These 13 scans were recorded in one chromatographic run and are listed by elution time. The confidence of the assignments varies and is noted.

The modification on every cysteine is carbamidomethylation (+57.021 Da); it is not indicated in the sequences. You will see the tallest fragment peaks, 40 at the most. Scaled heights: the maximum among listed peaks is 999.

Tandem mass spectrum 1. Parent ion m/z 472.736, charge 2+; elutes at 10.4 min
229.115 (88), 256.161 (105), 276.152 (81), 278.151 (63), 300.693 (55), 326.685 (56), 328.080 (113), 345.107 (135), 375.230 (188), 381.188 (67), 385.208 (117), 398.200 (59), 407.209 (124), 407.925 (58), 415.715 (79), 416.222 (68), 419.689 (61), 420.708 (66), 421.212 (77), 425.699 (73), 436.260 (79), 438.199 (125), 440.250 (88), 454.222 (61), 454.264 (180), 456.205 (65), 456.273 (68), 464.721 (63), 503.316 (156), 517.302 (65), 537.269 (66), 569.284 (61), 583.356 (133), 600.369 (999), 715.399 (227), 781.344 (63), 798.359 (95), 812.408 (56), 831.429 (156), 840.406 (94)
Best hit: NDDPKVEK (prob. 99%)
Identified fragments: 276.152 y2, 300.693 y5^2+, 328.080 b3-17, 345.107 b3, 375.230 y3, 407.209 y7-17^2+, 415.715 y7^2+, 440.250 int(DPKV), 454.264 int(PKVE), 456.205 int(DDPK), 503.316 y4, 583.356 y5-17, 600.369 y5, 715.399 y6, 781.344 b7-17, 798.359 b7, 812.408 y7-18

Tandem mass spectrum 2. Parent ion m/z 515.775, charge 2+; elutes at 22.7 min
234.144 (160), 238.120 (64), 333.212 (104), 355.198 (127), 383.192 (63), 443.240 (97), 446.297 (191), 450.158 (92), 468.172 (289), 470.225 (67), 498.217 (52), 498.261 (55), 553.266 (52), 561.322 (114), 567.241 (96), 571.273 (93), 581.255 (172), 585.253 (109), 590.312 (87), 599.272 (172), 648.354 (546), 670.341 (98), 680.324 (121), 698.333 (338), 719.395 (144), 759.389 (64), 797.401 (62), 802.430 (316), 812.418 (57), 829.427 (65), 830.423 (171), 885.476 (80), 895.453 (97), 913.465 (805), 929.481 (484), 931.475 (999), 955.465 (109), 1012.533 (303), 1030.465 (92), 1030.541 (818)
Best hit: VET[-18.0106]ASDLVSK (prob. 85%)
Identified fragments: 234.144 y2, 333.212 y3, 355.198 a4, 383.192 b4, 446.297 y4, 470.225 b5, 561.322 y5, 567.241 b6-18, 585.253 b6, 648.354 y6, 670.341 a7, 680.324 b7-18, 698.333 b7, 719.395 y7, 797.401 b8, 802.430 y8, 913.465 y9-18, 931.475 y9, 1030.541 p

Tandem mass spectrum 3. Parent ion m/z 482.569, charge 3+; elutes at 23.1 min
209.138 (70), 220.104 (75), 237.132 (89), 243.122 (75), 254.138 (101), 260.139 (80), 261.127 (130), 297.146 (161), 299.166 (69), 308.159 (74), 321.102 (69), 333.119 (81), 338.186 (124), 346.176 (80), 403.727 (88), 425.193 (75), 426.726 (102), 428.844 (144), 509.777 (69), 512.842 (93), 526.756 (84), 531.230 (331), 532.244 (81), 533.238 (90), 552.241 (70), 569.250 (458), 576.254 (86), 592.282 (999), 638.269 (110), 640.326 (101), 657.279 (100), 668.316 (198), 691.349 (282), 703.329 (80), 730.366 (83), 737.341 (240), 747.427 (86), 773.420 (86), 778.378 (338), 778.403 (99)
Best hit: VHGSMGVSVGT[-18.0106]GGYR (prob. 35%)
Identified fragments: 209.138 a2, 237.132 b2, 333.119 int(GSMG), 338.186 y2, 346.176 y7^2+, 569.250 b6, 592.282 y6, 668.316 b7, 691.349 y7, 737.341 b8-18, 778.378 y8

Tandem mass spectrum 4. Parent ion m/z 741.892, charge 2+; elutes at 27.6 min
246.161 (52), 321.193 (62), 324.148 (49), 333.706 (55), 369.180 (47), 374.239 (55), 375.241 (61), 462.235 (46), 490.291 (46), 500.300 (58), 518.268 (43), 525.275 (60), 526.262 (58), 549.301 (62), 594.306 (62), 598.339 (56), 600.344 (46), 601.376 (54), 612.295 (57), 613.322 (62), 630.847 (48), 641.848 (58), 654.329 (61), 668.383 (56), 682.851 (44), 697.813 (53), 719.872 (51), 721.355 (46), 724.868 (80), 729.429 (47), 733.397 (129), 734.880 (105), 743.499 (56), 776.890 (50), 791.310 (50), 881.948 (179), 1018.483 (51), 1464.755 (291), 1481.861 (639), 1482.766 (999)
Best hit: QKEHLNMLN[+0.9840]NLK (prob. 35%)
Identified fragments: 369.180 b3-17, 374.239 y3, 549.301 y9^2+, 612.295 b10^2+, 733.397 y6, 1482.766 p

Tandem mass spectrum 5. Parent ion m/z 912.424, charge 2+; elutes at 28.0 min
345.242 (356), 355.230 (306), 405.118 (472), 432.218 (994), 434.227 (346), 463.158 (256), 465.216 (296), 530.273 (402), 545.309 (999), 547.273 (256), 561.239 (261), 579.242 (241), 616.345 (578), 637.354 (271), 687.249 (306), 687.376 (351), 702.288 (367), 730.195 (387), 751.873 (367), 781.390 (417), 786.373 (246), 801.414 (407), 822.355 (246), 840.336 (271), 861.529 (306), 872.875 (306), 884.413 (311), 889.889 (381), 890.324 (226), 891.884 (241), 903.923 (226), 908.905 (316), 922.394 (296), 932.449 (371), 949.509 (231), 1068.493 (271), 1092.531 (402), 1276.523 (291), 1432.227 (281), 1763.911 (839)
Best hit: VDSYGGVDETNAAIGQ[+0.9840]AR (prob. 85%)
Identified fragments: 432.218 y4, 545.309 y5, 561.239 b6-18, 579.242 b6, 616.345 y6, 687.376 y7, 801.414 y8, 903.923 p-17^2+, 922.394 b9

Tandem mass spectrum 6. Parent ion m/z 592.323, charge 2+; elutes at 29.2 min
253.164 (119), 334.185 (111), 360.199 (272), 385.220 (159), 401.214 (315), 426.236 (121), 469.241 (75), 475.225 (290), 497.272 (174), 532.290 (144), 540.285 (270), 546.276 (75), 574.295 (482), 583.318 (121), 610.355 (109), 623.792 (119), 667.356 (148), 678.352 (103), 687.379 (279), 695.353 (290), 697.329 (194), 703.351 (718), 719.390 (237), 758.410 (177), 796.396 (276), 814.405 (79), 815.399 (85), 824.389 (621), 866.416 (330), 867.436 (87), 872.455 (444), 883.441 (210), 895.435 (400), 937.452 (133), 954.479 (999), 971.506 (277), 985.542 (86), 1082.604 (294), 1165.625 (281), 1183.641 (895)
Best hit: TPINAIVN[+0.9840]GAGR (prob. 99%)
Identified fragments: 360.199 y4, 426.236 b4, 475.225 y5, 497.272 b5, 574.295 y6, 583.318 p-18^2+, 610.355 b6, 687.379 y7, 758.410 y8, 872.455 y9, 985.542 y10, 1082.604 y11, 1183.641 p

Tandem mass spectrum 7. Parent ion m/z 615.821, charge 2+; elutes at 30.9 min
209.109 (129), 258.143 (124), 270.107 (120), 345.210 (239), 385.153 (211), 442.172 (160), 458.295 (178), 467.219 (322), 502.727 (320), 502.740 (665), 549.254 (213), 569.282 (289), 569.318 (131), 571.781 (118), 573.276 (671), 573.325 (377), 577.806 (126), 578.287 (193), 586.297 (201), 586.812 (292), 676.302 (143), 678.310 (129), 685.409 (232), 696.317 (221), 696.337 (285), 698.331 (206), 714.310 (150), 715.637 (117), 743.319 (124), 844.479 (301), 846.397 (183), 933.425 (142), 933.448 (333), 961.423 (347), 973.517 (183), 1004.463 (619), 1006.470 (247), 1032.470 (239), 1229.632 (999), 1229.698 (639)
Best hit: unidentified

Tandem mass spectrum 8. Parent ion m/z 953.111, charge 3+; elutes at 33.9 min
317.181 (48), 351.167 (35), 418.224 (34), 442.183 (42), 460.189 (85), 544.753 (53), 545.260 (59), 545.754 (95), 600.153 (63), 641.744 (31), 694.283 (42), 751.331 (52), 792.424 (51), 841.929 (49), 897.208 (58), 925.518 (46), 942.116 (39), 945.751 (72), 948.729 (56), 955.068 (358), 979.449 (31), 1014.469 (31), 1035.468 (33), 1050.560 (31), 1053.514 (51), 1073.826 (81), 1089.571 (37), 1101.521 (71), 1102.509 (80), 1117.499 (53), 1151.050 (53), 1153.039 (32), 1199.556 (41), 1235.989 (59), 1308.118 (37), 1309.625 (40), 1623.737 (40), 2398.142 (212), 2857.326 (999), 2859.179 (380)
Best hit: EIGCPVVFDATHSVQ[+0.9840]QPGGQGTSSGGQR (prob. 25%); EIGCPVVFDATHSVQQPGGQ[+0.9840]GTSSGGQR (prob. 10%); EIGCPVVFDATHSVQQPGGQGTSSGGQ[+0.9840]R (prob. 10%); EIGCPVVFDATHSVQQ[+0.9840]PGGQGTSSGGQR (prob. 10%)
Same sequence; the site is what is uncertain.
Identified fragments (best match): 442.183 b4-18, 460.189 b4, 544.753 y12^2+, 545.260 y12^2+ isotope, 1101.521 y22^2+, 1151.050 y23^2+, 1199.556 y24^2+, 1308.118 y26^2+, 1623.737 b15-18, 2398.142 y24, 2857.326 p

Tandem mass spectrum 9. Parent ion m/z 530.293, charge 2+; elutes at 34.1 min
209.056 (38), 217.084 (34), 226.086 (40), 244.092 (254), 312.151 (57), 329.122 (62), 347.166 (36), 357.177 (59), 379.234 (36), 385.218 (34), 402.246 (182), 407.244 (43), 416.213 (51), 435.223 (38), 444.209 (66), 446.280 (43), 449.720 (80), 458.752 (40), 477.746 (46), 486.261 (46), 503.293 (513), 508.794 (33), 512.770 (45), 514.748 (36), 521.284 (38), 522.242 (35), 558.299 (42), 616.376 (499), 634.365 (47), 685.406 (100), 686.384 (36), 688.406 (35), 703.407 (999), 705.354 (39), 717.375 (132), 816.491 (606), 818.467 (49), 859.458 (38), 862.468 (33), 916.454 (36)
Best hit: DQLSLTGGLR (prob. 99%)
Identified fragments: 244.092 b2, 357.177 b3, 385.218 y4-17, 402.246 y4, 416.213 a4, 444.209 b4, 486.261 y5-17, 503.293 y5, 521.284 p-18^2+, 616.376 y6, 686.384 y7-17, 703.407 y7, 816.491 y8

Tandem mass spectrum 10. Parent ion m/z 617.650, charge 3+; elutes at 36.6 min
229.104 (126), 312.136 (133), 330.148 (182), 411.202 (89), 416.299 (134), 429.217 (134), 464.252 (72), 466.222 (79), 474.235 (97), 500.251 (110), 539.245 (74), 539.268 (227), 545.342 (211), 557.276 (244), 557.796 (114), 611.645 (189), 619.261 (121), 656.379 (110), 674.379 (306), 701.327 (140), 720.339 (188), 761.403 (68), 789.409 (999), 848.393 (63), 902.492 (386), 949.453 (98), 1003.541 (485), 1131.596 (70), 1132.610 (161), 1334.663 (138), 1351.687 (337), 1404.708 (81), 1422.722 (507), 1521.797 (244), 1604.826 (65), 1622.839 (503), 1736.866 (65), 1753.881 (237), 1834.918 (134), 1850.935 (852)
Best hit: PMTVAGYQTLDEELKR (prob. 99%)
Identified fragments: 229.104 b2, 312.136 b3-18, 330.148 b3, 411.202 b4-18, 416.299 y3, 429.217 b4, 500.251 b5, 539.268 b6-18, 545.342 y4, 557.276 b6, 557.796 y9-17^2+, 611.645 p-18^3+, 656.379 y5-18, 674.379 y5, 720.339 b7, 761.403 y13^2+, 789.409 y6, 848.393 b8, 902.492 y7, 949.453 b9, 1003.541 y8, 1131.596 y9, 1334.663 y11-17, 1351.687 y11, 1404.708 y12-18, 1422.722 y12, 1521.797 y13, 1604.826 y14-18, 1622.839 y14, 1736.866 y15-17, 1753.881 y15, 1850.935 p

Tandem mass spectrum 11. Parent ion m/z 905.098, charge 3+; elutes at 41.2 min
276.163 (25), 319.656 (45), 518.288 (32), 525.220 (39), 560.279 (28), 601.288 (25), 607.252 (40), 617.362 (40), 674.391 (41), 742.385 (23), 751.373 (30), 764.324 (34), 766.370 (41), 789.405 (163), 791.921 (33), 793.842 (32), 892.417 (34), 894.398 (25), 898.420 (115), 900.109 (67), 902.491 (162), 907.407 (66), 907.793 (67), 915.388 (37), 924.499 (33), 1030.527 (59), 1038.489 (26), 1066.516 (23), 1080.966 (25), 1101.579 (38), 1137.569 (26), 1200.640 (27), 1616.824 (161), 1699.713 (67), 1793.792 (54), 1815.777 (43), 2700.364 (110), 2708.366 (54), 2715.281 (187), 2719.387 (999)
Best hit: AHGCVLQMGGSDQWGNILN[+0.9840]GVELTR (prob. 90%)
Identified fragments: 276.163 y2, 319.656 b6^2+, 518.288 y4, 525.220 b5, 607.252 b12^2+, 617.362 y5, 674.391 y6, 742.385 y13-17^2+, 764.324 b14^2+, 766.370 b7, 789.405 y7, 902.491 y8, 1038.489 y19^2+, 1793.792 b17-18

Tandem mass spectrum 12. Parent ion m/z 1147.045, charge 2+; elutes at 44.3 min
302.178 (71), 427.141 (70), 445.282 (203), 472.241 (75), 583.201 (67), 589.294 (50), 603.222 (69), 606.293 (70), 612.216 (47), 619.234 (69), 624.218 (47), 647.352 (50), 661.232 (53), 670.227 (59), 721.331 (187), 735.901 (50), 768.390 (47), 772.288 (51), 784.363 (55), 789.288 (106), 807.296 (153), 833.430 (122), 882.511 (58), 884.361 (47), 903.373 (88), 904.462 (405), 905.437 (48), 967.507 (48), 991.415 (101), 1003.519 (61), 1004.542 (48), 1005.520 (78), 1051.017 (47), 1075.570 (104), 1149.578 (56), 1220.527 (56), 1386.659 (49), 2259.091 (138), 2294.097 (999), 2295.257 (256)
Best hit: unassigned

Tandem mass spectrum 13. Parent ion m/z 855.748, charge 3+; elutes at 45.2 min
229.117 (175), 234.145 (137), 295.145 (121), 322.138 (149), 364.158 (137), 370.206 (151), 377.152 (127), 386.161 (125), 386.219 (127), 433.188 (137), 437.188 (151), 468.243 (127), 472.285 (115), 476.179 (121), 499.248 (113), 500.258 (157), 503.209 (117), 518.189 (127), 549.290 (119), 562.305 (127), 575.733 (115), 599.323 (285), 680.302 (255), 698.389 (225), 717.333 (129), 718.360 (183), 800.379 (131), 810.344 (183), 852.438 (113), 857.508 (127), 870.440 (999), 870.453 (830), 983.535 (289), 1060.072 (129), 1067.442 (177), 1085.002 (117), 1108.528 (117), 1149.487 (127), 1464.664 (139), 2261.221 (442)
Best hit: AGQSSMDEFLTGLSGTLN[+0.9840]GVVNGPGR (prob. 55%)
Identified fragments: 370.206 int(GVVN), 386.219 y4, 500.258 y5, 562.305 y12-18^2+, 599.323 y6, 698.389 y7, 870.440 y9, 983.535 y10, 1149.487 b11-18

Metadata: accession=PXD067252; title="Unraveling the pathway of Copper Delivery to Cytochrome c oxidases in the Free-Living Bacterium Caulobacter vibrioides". In terms of species, the sample is from Caulobacter vibrioides NA1000. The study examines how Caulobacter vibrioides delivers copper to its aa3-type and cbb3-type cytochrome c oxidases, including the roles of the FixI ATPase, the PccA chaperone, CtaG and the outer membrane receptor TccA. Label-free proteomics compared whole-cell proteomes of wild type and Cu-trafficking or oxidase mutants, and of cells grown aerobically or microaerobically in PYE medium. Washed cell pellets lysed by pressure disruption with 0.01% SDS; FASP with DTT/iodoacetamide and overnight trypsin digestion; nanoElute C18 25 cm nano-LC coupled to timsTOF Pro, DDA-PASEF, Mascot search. Conditions of this sample: strain: NA1000; material: whole cells. Digested with trypsin. The mass spectrometer used for acquisition was timsTOF Pro.